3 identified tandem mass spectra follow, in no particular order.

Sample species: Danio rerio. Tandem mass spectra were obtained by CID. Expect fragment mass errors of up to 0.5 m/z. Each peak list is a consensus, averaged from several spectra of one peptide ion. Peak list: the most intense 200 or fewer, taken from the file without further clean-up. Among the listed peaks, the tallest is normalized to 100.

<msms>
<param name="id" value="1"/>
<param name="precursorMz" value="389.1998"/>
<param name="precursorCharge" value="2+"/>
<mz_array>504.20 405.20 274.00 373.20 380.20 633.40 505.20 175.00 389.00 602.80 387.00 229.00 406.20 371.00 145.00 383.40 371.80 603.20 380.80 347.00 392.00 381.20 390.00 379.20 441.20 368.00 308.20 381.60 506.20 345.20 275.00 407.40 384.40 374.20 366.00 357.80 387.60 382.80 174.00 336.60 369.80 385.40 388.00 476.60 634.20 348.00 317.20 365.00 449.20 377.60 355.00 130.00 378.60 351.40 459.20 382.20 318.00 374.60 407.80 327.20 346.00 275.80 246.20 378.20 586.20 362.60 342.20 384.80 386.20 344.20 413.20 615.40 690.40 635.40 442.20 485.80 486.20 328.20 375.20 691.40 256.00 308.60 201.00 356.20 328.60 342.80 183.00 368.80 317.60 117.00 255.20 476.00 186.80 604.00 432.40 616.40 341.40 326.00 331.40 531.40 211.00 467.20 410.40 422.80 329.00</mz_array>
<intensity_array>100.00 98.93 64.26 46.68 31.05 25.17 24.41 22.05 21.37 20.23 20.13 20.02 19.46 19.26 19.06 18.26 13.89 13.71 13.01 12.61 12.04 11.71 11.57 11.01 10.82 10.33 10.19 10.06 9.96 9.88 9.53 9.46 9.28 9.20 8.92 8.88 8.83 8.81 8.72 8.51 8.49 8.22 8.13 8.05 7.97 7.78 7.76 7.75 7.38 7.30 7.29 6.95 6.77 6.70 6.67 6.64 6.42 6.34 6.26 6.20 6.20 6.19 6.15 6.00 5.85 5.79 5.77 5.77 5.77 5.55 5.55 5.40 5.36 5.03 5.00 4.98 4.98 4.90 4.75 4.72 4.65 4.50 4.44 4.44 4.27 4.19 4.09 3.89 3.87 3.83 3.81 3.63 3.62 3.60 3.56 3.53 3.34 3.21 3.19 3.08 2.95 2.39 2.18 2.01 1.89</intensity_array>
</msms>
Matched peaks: 175.00 = y1, 405.20 = y3, 504.20 = y4, 633.40 = y5, 145.00 = b2, 274.00 = b3, 373.20 = b4, 603.20 = b6, 256.00 = b3-H2O, 117.00 = a2, 380.20 = prec-H2O 2+, 374.20 = b4 isotope, 406.20 = y3 isotope, 505.20 = y4 isotope
Match: SGEVMVR - 98%
Formula: C31H56N10O11S
Bonds covered: 4 of 6
Protein's organism: Danio rerio

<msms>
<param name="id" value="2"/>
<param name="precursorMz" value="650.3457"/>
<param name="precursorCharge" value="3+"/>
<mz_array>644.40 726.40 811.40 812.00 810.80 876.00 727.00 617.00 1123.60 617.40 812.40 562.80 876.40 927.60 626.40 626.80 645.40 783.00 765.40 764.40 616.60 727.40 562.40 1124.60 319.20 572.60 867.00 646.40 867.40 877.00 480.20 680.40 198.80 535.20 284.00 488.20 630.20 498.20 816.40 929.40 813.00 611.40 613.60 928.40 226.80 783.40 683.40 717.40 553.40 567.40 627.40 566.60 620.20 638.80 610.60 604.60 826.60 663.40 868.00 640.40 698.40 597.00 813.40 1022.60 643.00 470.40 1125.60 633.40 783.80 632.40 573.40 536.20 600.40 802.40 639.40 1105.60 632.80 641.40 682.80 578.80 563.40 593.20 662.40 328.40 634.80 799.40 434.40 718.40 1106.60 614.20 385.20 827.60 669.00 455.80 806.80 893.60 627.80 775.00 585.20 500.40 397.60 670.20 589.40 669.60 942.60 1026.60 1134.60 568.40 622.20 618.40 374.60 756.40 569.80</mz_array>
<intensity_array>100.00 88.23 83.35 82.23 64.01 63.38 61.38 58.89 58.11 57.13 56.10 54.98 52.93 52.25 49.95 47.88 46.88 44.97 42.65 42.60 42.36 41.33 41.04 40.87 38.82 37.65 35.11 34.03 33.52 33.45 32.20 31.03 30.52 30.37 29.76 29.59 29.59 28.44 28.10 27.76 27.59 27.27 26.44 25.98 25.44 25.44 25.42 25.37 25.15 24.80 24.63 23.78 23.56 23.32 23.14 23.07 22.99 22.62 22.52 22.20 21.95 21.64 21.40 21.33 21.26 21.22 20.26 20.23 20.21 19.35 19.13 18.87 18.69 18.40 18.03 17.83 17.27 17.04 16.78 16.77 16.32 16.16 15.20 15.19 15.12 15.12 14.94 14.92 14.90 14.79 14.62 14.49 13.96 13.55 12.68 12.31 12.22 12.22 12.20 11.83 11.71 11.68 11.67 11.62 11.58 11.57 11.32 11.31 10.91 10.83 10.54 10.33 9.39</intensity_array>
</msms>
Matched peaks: 319.20 = y3, 434.40 = y4, 535.20 = y5, 663.40 = y6, 764.40 = y7, 927.60 = y8, 1026.60 = y9, 1123.60 = y10, 562.40 = y10 2+, 626.40 = y11 2+, 682.80 = y12 2+, 726.40 = y13 2+, 783.00 = y14 2+, 811.40 = y15 2+, 876.00 = y16 2+, 617.00 = y17 3+, 385.20 = b4, 498.20 = b5, 585.20 = b6, 698.40 = b7, 826.60 = b8, 1022.60 = b10, 827.60 = b8 isotope, 928.40 = y8 isotope, 1124.60 = y10 isotope
Match: TPEGISIKPVYTQTDTAK - 99%
Formula: C86H141N21O30
Bonds covered: 15 of 17

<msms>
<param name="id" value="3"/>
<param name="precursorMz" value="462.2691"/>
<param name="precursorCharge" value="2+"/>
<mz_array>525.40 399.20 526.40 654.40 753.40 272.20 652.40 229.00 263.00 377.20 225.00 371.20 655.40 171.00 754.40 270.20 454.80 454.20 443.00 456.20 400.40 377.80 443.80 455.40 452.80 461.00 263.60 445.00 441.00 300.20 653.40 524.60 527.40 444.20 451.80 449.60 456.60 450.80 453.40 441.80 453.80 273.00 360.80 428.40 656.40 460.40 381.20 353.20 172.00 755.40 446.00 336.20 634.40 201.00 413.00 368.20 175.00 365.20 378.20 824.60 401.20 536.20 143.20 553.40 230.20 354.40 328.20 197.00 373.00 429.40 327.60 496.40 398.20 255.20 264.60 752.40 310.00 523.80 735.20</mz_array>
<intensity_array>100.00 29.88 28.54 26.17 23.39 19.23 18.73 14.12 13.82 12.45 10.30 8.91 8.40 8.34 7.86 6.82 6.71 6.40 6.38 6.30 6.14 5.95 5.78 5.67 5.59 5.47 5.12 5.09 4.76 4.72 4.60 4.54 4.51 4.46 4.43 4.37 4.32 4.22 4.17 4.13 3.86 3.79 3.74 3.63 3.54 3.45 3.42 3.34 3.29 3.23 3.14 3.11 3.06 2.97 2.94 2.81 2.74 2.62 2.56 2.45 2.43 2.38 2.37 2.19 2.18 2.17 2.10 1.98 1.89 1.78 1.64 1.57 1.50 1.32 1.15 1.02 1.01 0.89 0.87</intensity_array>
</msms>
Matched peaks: 272.20 = y2, 371.20 = y3, 525.40 = y5, 654.40 = y6, 753.40 = y7, 377.20 = y7 2+, 171.00 = b2, 270.20 = b3, 399.20 = b4, 553.40 = b6, 652.40 = b7, 353.20 = y3-H2O, 381.20 = b4-H2O, 634.40 = b7-H2O, 143.20 = a2, 400.40 = b4 isotope, 526.40 = y5 isotope, 653.40 = b7 isotope, 655.40 = y6 isotope, 754.40 = y7 isotope
Match: VAVEPGVPR - 99%
Formula: C41H70N12O12
Bonds covered: 5 of 8